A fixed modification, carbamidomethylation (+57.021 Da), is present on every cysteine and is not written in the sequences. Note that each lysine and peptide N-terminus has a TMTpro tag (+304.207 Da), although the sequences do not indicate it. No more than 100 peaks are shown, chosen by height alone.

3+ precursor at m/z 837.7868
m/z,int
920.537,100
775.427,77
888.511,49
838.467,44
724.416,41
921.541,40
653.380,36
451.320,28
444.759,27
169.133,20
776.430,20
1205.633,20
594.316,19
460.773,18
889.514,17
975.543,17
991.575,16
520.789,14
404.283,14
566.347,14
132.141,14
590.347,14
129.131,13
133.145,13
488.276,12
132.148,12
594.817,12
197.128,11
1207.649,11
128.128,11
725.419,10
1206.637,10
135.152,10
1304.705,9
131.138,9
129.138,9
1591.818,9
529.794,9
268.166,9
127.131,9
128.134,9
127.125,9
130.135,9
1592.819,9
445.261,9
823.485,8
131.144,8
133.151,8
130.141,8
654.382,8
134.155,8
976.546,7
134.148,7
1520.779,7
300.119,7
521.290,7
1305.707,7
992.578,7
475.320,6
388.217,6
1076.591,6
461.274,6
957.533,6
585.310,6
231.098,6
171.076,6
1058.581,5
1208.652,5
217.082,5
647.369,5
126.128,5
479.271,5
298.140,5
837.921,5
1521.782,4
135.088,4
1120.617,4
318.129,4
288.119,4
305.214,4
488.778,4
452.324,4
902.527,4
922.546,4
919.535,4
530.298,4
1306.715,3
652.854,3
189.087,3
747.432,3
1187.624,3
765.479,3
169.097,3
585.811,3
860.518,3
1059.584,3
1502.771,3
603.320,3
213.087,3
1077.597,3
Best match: VADGQISTEVSEAPVASDK
Posterior probability: 99%
Competing matches: none
Molecular formula: C95[13C]14H181N23[15N]4O39; Monoisotopic mass: 2510.3361 Da; Error: +1.0 ppm; Intensity explained: 83%; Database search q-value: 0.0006; Residues the ladder does not order: none
Fragment annotation:
451.320  y1+
566.347  y2+
653.380  y3+
724.416  y4+
823.485  y5+
920.537  y6+
460.773  y6++
991.575  y7+
1120.617  y8+
1207.649  y9+
404.283  b1+
475.320  b2+
590.347  b3+
647.369  b4+
775.427  b5+
888.511  b6+
975.543  b7+
1076.591  b8+
1205.633  b9+
1304.705  b10+
1520.779  b12+
1591.818  b13+
902.527  y6-H2O+
957.533  b7-H2O+
1058.581  b8-H2O+
1187.624  b9-H2O+
1502.771  b12-H2O+
747.432  a5+
860.518  a6+
169.097  int AP
169.133  int PV-CO
171.076  int ST-H2O
189.087  int ST
197.128  int PV
213.087  int TE-H2O
217.082  int SE
231.098  int TE
268.166  int APV
288.119  int SEA
298.140  int EAP
300.119  int STE-H2O
318.129  int STE
305.214  tag ion
126.128  reporter
127.125  reporter
127.131  reporter
128.128  reporter
128.134  reporter
129.131  reporter
129.138  reporter
130.135  reporter
130.141  reporter
131.138  reporter
131.144  reporter
132.141  reporter
132.148  reporter
133.145  reporter
133.151  reporter
134.148  reporter
134.155  reporter
135.152  reporter
452.324  y1+ isotope
461.274  y6++ isotope
654.382  y3+ isotope
725.419  y4+ isotope
776.430  b5+ isotope
889.514  b6+ isotope
921.541  y6+ isotope
922.546  y6+ 2nd isotope
976.546  b7+ isotope
992.578  y7+ isotope
1059.584  b8-H2O+ isotope
1077.597  b8+ isotope
1206.637  b9+ isotope
1208.652  y9+ isotope
1305.707  b10+ isotope
1306.715  b10+ 2nd isotope
1521.782  b12+ isotope
1592.819  b13+ isotope

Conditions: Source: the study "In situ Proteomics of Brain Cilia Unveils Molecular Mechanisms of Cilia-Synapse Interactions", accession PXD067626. Sample: Mus musculus. Streptavidin bead enrichment of biotinylated proteins, on-bead trypsin digestion, TMTpro labelling, pooling, high-pH reversed-phase fractionation (6 or 12 fractions); nanoLC on Accucore C18 with FAIMS on Orbitrap Exploris 480 or Ascend, HCD MS2. Proteins were cut into peptides with trypsin. Fragmentation was carried out by HCD.